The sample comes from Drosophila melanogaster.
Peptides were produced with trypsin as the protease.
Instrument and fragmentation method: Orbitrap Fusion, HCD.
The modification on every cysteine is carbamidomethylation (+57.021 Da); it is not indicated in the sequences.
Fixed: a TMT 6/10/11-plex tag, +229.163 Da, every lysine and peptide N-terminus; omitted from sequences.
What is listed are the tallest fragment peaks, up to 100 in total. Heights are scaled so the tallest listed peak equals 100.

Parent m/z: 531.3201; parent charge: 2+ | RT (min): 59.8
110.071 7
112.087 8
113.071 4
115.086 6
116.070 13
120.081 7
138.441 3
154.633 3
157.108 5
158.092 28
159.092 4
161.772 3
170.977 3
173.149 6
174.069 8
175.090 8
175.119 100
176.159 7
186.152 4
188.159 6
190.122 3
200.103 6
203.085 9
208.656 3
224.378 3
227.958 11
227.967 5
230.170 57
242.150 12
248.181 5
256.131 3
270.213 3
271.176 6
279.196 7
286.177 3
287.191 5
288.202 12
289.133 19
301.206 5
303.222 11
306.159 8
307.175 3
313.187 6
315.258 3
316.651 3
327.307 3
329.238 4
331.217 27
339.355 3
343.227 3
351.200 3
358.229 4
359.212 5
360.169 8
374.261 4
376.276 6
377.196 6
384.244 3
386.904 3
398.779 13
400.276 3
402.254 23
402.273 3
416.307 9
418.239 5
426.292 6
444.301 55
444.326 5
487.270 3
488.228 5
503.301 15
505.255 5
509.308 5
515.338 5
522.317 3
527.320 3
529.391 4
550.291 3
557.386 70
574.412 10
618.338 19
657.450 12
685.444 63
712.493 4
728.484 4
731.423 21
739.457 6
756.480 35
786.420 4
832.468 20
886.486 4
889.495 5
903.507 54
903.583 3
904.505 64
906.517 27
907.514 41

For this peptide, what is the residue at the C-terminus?
R (arginine).

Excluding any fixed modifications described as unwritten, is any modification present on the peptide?
No reportable modification.

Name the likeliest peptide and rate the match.
TILQAMR [high, 99%]

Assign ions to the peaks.
y1 at 175.119 | y2 at 306.159 | y3 at 377.196 | y4 at 505.255 | y5 at 618.338 | y6 at 731.423 | b1 at 331.217 | b2 at 444.301 | b3 at 557.386 | b4 at 685.444 | b5 at 756.480 | y1-H2O at 157.108 | y1-NH3 at 158.092 | y2-NH3 at 289.133 | y3-NH3 at 360.169 | y4-NH3 at 488.228 | b2-H2O at 426.292 | b5-NH3 at 739.457 | a1 at 303.222 | a2 at 416.307 | a3 at 529.391 | a4 at 657.450 | a5 at 728.484 | p-H2O²⁺ at 522.317 | int(AM-CO) at 175.090 | int(QA) at 200.103 | int(AM) at 203.085 | int(LQ) at 242.150 | int(LQA) at 313.187 | imm(R-NH3) at 112.087 | cleaved tag at 230.170

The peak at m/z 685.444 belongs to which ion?
The ion b4 accounts for m/z 685.444: the first 4 residues (TILQ), charge 1+.